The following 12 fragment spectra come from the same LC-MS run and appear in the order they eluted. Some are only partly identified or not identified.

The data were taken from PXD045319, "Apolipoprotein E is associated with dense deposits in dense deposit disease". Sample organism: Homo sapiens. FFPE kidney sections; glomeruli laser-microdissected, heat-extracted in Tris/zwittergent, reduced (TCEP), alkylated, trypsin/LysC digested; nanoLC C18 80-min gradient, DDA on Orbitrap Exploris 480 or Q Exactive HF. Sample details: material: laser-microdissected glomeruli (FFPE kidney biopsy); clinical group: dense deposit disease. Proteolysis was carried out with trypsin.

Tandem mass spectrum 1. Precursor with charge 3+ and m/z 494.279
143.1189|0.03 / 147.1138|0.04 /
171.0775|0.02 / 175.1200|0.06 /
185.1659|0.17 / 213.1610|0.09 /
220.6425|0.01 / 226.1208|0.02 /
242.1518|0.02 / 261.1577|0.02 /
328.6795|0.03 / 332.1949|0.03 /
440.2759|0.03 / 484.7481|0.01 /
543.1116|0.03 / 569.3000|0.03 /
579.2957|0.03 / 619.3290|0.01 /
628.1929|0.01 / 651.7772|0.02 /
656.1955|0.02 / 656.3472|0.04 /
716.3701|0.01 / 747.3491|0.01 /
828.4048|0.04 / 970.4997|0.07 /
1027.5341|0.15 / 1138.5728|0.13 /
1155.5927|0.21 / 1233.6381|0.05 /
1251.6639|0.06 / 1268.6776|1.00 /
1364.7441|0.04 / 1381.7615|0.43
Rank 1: VLLQGK(me)GDSEHKR - 0.90
Assigned peaks:
* 175.1200 = y1
* 440.2759 = y3
* 220.6425 = y3++
* 656.3472 = y5
* 328.6795 = y5++
* 828.4048 = y7
* 1027.5341 = y9
* 1155.5927 = y10
* 1268.6776 = y11
* 1381.7615 = y12
* 213.1610 = b2
* 1138.5728 = y10-NH3
* 569.3000 = y10-H2O++
* 1364.7441 = y12-NH3
* 185.1659 = a2
* 242.1518 = int LQ

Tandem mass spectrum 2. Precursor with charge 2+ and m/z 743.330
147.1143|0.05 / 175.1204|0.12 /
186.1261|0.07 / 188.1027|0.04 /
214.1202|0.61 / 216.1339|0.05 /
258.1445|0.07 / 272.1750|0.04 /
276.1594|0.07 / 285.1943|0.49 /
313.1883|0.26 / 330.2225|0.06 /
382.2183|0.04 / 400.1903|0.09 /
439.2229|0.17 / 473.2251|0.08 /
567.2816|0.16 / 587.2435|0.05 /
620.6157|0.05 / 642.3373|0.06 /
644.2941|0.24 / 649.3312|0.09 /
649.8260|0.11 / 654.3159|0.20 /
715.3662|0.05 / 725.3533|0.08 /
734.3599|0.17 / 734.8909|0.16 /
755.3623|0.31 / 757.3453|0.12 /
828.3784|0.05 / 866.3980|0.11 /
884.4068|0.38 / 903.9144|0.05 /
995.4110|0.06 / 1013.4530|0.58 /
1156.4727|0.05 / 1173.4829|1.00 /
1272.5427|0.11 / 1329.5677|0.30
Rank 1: K(fo)GVC(cam)EETSGAYEK - 0.90
Assigned peaks:
* 147.1143 = y1
* 276.1594 = y2
* 439.2229 = y3
* 567.2816 = y5
* 654.3159 = y6
* 755.3623 = y7
* 884.4068 = y8
* 1013.4530 = y9
* 1173.4829 = y10
* 587.2435 = y10++
* 1272.5427 = y11
* 1329.5677 = y12
* 214.1202 = b2
* 313.1883 = b3
* 473.2251 = b4
* 258.1445 = y2-H2O
* 866.3980 = y8-H2O
* 1156.4727 = y10-NH3
* 186.1261 = a2
* 285.1943 = a3

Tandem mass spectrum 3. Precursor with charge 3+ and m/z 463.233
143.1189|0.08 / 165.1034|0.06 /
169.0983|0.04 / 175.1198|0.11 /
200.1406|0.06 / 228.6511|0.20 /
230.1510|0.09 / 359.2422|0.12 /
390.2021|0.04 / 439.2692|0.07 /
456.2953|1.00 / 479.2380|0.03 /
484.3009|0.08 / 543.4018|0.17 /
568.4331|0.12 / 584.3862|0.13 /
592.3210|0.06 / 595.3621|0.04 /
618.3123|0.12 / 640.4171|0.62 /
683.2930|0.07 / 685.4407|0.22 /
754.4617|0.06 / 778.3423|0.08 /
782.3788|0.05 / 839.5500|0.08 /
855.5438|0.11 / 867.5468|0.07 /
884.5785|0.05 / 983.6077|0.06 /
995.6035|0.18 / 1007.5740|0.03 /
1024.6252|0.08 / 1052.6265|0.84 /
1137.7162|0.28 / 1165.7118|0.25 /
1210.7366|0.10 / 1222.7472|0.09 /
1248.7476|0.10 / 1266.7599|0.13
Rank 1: INH(cam)GILYDEEK - 0.20; (cam)-INHGILYDEEK - 0.15
Assigned peaks, taking the likeliest candidate:
* 683.2930 = y5
* 479.2380 = b4
* 592.3210 = b5
* 200.1406 = a2

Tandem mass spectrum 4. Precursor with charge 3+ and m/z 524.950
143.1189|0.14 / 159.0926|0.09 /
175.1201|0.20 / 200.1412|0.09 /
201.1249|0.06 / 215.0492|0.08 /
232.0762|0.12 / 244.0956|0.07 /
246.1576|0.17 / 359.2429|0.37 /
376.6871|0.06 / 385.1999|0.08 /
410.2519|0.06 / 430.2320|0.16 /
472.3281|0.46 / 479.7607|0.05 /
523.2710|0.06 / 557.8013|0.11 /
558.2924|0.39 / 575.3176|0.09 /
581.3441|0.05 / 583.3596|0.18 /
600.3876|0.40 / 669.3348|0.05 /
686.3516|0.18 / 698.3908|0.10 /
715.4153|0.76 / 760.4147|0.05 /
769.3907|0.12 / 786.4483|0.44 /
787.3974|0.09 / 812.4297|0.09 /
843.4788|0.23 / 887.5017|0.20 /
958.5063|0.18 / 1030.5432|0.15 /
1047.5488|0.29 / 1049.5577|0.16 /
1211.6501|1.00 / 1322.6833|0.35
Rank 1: GK(me)TEQQTADQLLAR - 0.85
Assigned peaks:
* 175.1201 = y1
* 246.1576 = y2
* 359.2429 = y3
* 472.3281 = y4
* 600.3876 = y5
* 715.4153 = y6
* 786.4483 = y7
* 887.5017 = y8
* 200.1412 = b2
* 430.2320 = b4
* 558.2924 = b5
* 686.3516 = b6
* 787.3974 = b7
* 583.3596 = y5-NH3
* 698.3908 = y6-NH3
* 769.3907 = b7-H2O
* 385.1999 = b7-H2O++
* 244.0956 = int DQ

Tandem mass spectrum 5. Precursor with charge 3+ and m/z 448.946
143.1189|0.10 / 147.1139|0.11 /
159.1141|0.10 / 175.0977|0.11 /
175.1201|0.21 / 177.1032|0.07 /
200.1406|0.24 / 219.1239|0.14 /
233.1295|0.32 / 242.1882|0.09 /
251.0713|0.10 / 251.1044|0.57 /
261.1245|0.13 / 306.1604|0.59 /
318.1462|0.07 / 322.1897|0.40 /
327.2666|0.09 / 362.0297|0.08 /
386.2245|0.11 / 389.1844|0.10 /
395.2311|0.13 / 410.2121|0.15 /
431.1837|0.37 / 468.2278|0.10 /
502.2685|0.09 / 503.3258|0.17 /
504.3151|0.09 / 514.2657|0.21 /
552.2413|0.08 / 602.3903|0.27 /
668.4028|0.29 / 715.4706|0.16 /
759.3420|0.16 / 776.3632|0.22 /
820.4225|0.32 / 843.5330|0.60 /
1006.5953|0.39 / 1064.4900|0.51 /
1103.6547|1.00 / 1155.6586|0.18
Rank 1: LKPYGALVDK(me)VK - 0.70; LKPYGALVD(me)KVK - 0.10; LKPYGALVDKVK(me) - 0.05
Assigned peaks, taking the likeliest candidate:
* 147.1139 = y1
* 503.3258 = y4
* 602.3903 = y5
* 715.4706 = y6
* 843.5330 = y8
* 1006.5953 = y9
* 1103.6547 = y10
* 242.1882 = b2
* 318.1462 = int PYG
* 389.1844 = int PYGA
* 502.2685 = int PYGAL

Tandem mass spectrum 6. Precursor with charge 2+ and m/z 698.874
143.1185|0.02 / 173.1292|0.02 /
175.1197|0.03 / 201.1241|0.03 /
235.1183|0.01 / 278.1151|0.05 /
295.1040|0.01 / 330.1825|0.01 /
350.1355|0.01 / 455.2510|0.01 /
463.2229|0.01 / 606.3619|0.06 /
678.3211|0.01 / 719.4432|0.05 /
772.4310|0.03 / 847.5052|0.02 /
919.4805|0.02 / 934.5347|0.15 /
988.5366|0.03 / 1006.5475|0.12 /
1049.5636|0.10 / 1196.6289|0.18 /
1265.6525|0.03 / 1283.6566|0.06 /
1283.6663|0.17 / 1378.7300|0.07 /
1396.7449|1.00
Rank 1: ISFDSQISTTK(me)R - 0.85
Assigned peaks:
* 175.1197 = y1
* 606.3619 = y5
* 719.4432 = y6
* 847.5052 = y7
* 934.5347 = y8
* 1049.5636 = y9
* 1196.6289 = y10
* 1283.6566 = y11
* 201.1241 = b2
* 463.2229 = b4
* 678.3211 = b6
* 1265.6525 = y11-H2O
* 330.1825 = b3-H2O
* 173.1292 = a2
* 1396.7449 = precursor
* 350.1355 = int SFD

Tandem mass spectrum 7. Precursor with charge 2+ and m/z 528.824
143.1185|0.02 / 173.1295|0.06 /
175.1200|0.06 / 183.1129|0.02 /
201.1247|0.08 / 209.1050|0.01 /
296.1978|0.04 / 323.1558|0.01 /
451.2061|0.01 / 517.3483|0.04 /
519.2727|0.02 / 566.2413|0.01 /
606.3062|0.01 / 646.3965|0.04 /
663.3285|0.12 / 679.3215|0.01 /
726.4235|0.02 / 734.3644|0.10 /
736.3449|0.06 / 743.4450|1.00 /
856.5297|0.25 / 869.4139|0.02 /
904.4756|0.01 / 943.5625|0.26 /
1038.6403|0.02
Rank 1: ISLPESLK(me)R - 0.85
Assigned peaks:
* 175.1200 = y1
* 517.3483 = y4
* 646.3965 = y5
* 743.4450 = y6
* 856.5297 = y7
* 943.5625 = y8
* 201.1247 = b2
* 726.4235 = y6-NH3
* 183.1129 = b2-H2O
* 296.1978 = b3-H2O
* 173.1295 = a2

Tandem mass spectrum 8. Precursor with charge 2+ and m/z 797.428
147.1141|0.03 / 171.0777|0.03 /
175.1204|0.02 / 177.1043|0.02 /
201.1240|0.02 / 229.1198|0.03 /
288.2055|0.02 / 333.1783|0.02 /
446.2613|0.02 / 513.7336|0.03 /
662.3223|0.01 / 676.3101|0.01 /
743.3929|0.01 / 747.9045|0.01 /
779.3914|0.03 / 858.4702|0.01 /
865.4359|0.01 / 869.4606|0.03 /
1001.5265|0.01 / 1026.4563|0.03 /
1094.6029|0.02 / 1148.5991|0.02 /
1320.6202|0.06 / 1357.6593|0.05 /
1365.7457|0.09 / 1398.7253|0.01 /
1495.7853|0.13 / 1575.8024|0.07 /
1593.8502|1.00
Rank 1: VEASISK(me)ANSFLGEK - 0.40
Assigned peaks:
* 147.1141 = y1
* 333.1783 = y3
* 446.2613 = y4
* 865.4359 = y8
* 1094.6029 = y10
* 1365.7457 = y13
* 747.9045 = y14++
* 229.1198 = b2
* 1001.5265 = b10
* 1148.5991 = b11
* 201.1240 = a2
* 1593.8502 = precursor

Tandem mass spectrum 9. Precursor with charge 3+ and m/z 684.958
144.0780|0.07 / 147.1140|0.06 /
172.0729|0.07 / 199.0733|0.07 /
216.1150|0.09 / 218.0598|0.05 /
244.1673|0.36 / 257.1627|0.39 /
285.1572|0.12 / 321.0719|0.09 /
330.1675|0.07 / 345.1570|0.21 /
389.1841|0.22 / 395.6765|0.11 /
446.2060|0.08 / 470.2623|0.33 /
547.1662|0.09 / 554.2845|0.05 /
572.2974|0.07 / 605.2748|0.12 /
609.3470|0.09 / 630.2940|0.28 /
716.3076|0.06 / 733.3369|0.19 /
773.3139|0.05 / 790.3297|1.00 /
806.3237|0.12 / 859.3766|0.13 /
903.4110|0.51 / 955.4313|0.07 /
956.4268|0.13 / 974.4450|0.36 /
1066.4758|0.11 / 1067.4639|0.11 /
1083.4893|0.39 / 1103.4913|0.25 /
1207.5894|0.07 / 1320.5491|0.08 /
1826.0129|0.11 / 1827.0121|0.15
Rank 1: (cam)-WTPYQGC(cam)EALC(cam)C(cam)PEPK - 0.70
Assigned peaks:
* 147.1140 = y1
* 244.1673 = y2
* 470.2623 = y4
* 630.2940 = y5
* 790.3297 = y6
* 903.4110 = y7
* 974.4450 = y8
* 1103.4913 = y9
* 1320.5491 = y11
* 345.1570 = b2
* 605.2748 = b4
* 733.3369 = b5
* 956.4268 = y8-H2O
* 716.3076 = b5-NH3
* 216.1150 = a1
* 218.0598 = int GC(cam)
* 321.0719 = int C(cam)C(cam)
* 389.1841 = int PYQ
* 446.2060 = int PYQG
* 547.1662 = int C(cam)C(cam)PE

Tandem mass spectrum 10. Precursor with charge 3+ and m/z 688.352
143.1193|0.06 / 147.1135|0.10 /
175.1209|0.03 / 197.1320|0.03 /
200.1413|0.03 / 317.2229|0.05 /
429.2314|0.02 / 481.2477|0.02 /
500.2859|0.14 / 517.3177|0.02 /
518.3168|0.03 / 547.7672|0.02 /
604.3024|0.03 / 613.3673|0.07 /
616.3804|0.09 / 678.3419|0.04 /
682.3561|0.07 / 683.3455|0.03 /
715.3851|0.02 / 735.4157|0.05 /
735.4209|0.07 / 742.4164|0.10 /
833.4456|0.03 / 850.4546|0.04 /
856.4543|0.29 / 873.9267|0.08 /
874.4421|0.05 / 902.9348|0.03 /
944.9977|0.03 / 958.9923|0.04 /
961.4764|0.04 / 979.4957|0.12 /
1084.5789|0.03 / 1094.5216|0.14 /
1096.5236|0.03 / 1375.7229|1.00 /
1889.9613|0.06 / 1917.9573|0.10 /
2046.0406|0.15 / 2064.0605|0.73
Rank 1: K(me)AGTQIENIDEDFRDGLK - 0.90
Assigned peaks:
* 147.1135 = y1
* 317.2229 = y3
* 735.4157 = y6
* 850.4546 = y7
* 979.4957 = y8
* 1094.5216 = y9
* 547.7672 = y9++
* 604.3024 = y10++
* 500.2859 = b5
* 613.3673 = b6
* 742.4164 = b7
* 856.4543 = b8
* 1084.5789 = b10
* 873.9267 = b15++
* 958.9923 = b17++
* 961.4764 = y8-H2O
* 481.2477 = y8-H2O++
* 197.1320 = b2-NH3
* 682.3561 = precursor-H2O+++

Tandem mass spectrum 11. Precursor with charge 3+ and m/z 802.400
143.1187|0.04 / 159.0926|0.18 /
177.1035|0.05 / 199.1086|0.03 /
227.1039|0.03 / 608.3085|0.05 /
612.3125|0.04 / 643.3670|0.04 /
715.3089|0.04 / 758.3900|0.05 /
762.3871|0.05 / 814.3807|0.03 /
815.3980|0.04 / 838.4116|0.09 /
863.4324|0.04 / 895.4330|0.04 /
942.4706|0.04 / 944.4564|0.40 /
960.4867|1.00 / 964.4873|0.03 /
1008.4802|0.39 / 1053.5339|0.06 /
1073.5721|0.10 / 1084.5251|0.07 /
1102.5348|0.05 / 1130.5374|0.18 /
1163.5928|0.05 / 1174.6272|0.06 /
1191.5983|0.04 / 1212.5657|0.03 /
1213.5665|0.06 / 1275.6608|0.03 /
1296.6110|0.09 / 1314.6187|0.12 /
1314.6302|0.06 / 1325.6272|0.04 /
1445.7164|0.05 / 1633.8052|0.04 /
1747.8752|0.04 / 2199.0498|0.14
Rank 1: K(me)IQC(cam)VDGEWTTLPTC(cam)VEQVK - 0.90
Assigned peaks:
* 762.3871 = y6
* 863.4324 = y7
* 960.4867 = y8
* 1073.5721 = y9
* 1174.6272 = y10
* 1275.6608 = y11
* 643.3670 = b5
* 758.3900 = b6
* 944.4564 = b8
* 1130.5374 = b9
* 1445.7164 = b12
* 942.4706 = y8-H2O
* 1213.5665 = b10-H2O
* 1314.6187 = b11-H2O
* 1102.5348 = a9
* 199.1086 = int PT
* 715.3089 = int PTC(cam)VEQ
* 159.0926 = imm. W

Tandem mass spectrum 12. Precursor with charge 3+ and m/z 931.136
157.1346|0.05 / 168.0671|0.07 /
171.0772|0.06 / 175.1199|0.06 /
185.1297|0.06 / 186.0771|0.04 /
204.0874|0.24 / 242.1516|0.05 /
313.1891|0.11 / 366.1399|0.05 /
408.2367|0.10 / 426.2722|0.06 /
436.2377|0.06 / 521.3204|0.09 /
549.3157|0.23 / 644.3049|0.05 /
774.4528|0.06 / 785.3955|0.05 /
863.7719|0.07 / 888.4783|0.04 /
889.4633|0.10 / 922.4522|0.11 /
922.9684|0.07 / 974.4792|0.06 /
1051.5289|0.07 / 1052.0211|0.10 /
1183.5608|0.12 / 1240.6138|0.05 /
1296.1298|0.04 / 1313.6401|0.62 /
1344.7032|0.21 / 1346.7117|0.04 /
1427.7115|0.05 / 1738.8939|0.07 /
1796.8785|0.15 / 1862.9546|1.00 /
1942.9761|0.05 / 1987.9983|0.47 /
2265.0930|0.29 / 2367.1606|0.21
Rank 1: AIQLTYNPDESSKPNMIDAATLK(fo)SR - 0.20; AIQLTYNPDESSKPNMIDAATLKS(fo)R - 0.10; AIQLTYNPDESSKPNMIDAAT(fo)LKSR - 0.05
Assigned peaks, taking the likeliest candidate:
* 175.1199 = y1
* 774.4528 = y7
* 1344.7032 = y12
* 1987.9983 = y18
* 1051.5289 = y19++
* 2265.0930 = y20
* 185.1297 = b2
* 313.1891 = b3
* 426.2722 = b4
* 436.2377 = y8-H2O++
* 157.1346 = a2